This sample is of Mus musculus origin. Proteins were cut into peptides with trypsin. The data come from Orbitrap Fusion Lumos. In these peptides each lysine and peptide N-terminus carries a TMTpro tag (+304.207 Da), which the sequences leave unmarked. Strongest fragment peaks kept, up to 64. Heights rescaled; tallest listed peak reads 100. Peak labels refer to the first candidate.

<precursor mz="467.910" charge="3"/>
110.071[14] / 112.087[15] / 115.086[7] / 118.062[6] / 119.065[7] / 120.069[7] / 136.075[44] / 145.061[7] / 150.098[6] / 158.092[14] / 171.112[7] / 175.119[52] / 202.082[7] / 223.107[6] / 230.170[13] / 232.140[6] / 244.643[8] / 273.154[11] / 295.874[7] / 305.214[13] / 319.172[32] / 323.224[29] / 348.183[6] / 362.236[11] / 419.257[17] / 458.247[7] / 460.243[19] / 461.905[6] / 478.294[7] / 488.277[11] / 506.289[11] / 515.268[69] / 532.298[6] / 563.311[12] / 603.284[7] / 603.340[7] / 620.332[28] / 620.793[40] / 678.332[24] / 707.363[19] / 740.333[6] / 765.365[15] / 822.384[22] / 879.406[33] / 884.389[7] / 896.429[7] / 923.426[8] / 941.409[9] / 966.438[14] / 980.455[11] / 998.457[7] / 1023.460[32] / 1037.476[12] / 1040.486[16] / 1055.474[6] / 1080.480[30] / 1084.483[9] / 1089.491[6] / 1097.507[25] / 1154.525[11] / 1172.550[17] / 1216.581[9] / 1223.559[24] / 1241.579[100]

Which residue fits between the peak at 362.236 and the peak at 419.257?
The residue mass of glycine (G) is 57.021, which matches the gap of 57.021.

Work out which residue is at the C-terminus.
R, that is, arginine.

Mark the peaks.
{"y1": 175.119, "y3": 319.172, "y5": 532.298, "y6^2+": 348.183, "y9": 896.429, "y11": 1040.486, "b1": 362.236, "b2": 419.257, "b3": 506.289, "b4": 563.311, "b5": 620.332, "b6": 707.363, "y1-NH3": 158.092, "y4-NH3": 458.247, "y5-NH3": 515.268, "y6-NH3": 678.332, "y7-NH3": 765.365, "y8-NH3": 822.384, "y9-NH3": 879.406, "y10-NH3": 966.438, "y11-NH3": 1023.460, "b3-H2O": 488.277, "a3": 478.294, "parent-H2O^3+": 461.905, "internal GS": 145.061, "internal GSG": 202.082, "immonium R-NH3": 112.087, "immonium Y": 136.075, "tag ion": 305.214}

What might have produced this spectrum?
GGSGGSYGRGSR
Probability: 99%

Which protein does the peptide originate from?
Keratin, type I cytoskeletal 9 (KRT9, P35527, Homo sapiens), residues 479 to 490.

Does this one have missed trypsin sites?
The number of missed sites is 1: after R9.